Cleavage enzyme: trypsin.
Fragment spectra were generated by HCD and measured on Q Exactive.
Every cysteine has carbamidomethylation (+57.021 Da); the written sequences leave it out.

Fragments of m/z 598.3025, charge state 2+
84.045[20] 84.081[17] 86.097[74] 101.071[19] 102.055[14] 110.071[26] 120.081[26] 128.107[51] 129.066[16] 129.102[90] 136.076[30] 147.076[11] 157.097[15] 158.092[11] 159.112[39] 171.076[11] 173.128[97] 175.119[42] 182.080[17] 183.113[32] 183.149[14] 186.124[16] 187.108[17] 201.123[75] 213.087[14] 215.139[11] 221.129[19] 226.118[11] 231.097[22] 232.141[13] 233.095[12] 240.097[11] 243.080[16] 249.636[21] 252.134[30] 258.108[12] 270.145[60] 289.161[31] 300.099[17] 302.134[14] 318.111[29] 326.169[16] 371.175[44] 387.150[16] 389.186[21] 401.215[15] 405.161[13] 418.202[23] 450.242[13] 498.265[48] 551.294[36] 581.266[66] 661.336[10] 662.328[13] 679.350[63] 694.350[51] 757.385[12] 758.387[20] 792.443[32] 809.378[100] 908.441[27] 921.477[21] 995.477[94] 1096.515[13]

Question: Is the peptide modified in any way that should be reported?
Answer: No.

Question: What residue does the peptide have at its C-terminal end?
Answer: That is arginine (R).

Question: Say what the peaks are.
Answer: 175.119 y1+, 232.141 y2+, 289.161 y3+, 418.202 y4+, 581.266 y5+, 694.350 y6+, 809.378 y7+, 908.441 y8+, 995.477 y9+, 1096.515 y10+, 201.123 b2+, 158.092 y1-NH3+, 183.113 b2-H2O+, 270.145 b3-H2O+, 173.128 a2+, 159.112 internal-SV-CO, 187.108 internal-SV, 302.134 internal-SVD, 84.045 imm. E-H2O, 86.097 imm. L/I, 102.055 imm. E, 136.076 imm. Y

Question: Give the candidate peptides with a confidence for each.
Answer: VTSVDLYEGGR
Assignment confidence: very strong
Next best: none found

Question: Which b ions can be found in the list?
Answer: b2.

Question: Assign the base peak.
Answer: The peak at m/z 809.378 belongs to y7+, i.e. the last 7 residues (DLYEGGR), charge 1+.

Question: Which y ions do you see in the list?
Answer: y1, y2, y3, y4, y5, y6, y7, y8, y9 and y10.